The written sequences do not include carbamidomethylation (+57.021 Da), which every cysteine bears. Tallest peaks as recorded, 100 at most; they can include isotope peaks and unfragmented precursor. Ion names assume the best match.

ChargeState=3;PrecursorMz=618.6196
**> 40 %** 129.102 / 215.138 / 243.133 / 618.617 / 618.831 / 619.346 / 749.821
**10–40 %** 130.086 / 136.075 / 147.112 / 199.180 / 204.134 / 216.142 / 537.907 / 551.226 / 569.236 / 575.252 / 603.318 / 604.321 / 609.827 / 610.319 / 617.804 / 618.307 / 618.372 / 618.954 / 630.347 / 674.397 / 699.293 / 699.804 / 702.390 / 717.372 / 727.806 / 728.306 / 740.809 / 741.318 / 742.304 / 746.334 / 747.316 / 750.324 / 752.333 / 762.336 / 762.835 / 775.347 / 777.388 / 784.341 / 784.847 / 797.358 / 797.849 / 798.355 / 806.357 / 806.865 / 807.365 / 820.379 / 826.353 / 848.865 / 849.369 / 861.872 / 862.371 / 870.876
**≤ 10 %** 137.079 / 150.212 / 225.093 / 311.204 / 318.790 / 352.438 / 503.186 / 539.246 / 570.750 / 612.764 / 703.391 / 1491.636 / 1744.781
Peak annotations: 243.133: b2; 215.138: a2; 129.102: y1-18; 749.821: y14^2; 618.617: prec^3; 806.865: y15^2 isotope; 806.357: y15^2; 618.954: prec^3 isotope; 204.134: y2; 147.112: y1; 797.358: y15-18^2; 699.293: y13^2; 130.086: y1-17; 797.849: y15-17^2; 861.872: y16-18^2; 741.318: y14-17^2; 537.907: y15^3; 870.876: y16^2; 807.365: y15^2 2nd isotope; 798.355: y15-17^2 isotope; 862.371: y16-18^2 isotope; 717.372: y7; 216.142: a2 isotope; 630.347: y6; 750.324: y14^2 isotope; 740.809: y14-18^2
Likeliest peptide: LEITSTPNQDSPLSEGK + a calcium ion in place of two protons (+37.947 Da) (site open)
Reliability: highly likely, 90%
Organism: Bacillus atrophaeus

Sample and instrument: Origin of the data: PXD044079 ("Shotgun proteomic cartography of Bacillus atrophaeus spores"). The sample material stems from Bacillus atrophaeus ATCC 9372. Recorded for this sample: strain: ATCC 9372; material: spores; extract: SDS-PAGE single band, trypsin digest. Proteolysis: trypsin. The spectra were recorded on Q Exactive HF.